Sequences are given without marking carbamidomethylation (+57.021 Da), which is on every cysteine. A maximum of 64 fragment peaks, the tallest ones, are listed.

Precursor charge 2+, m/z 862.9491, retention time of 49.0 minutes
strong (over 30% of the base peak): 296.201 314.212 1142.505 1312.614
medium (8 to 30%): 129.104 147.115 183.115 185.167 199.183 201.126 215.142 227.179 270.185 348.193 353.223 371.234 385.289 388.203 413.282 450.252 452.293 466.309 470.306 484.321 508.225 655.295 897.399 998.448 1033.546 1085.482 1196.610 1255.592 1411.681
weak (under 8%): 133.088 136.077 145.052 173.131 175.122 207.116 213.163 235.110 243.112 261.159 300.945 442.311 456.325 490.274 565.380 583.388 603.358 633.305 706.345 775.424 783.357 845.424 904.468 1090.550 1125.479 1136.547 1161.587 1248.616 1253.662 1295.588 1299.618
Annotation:
* 147.115 = y(1) +K
* 261.159 = y(2) +N
* 348.193 = y(3) +S
* 508.225 = y(4) +C
* 655.295 = y(5) +F
* 783.357 = y(6) +Q
* 897.399 = y(7) +N
* 998.448 = y(8) +T
* 1085.482 = y(9) +S
* 1142.505 = y(10) +G
* 1255.592 = y(11) +L
* 1312.614 = y(12) +G
* 1411.681 = y(13) +V
* 706.345 = y(13) 2+
* 201.126 = b(2) +VT
* 314.212 = b(3) +L
* 413.282 = b(4) +V
* 470.306 = b(5) +G
* 583.388 = b(6) +L
* 129.104 = y(1)-H2O
* 1125.479 = y(10)-NH3
* 1295.588 = y(12)-NH3
* 183.115 = b(2)-H2O
* 296.201 = b(3)-H2O
* 452.293 = b(5)-H2O
* 565.380 = b(6)-H2O
* 173.131 = a(2)
* 385.289 = a(4)
* 442.311 = a(5)
* 185.167 = int LV-CO
* 213.163 = int LV
* 215.142 = int TL
* 243.112 = int NQ
* 270.185 = int LVG
* 371.234 = int TLVG
Potential peptides:
1. VTLVGLGSTNQFCSNK, confident, 99%
PTMs: only the fixed ones
Calculated mass: 1723.8563 Da
Mass error: +15.8 ppm
Backbone bonds with an ion: 14 of 15
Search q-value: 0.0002
Neutral mass: 1723.884 Da
Order not fixed by the main ion series: V1-T2

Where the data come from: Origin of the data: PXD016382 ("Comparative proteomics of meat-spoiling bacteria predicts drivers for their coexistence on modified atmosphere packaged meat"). The sample: material: bacterial cells; medium: meat simulation medium; time: exponential growth phase. Peptides were generated by digestion with trypsin. The measurements used Q Exactive HF-X as the mass spectrometer and HCD for fragmentation.